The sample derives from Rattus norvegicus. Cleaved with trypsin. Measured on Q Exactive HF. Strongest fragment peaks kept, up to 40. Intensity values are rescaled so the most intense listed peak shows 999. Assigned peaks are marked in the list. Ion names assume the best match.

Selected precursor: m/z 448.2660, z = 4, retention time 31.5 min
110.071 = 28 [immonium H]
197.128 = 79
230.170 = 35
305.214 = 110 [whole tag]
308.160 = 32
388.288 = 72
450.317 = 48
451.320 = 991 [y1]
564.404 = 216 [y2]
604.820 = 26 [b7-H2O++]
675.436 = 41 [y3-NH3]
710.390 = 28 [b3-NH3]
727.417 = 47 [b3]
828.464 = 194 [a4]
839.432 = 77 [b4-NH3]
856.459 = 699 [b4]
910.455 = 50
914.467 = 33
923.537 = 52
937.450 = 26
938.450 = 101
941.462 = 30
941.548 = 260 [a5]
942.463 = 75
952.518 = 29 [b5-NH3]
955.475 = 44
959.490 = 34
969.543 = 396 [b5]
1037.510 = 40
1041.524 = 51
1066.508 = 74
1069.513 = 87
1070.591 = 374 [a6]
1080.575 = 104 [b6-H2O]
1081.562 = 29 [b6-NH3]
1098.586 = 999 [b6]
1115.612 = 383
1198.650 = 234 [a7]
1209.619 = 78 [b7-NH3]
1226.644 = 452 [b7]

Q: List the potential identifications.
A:
1) (+304.21)-HREELEQLK(+304.21) (almost certain, 99%)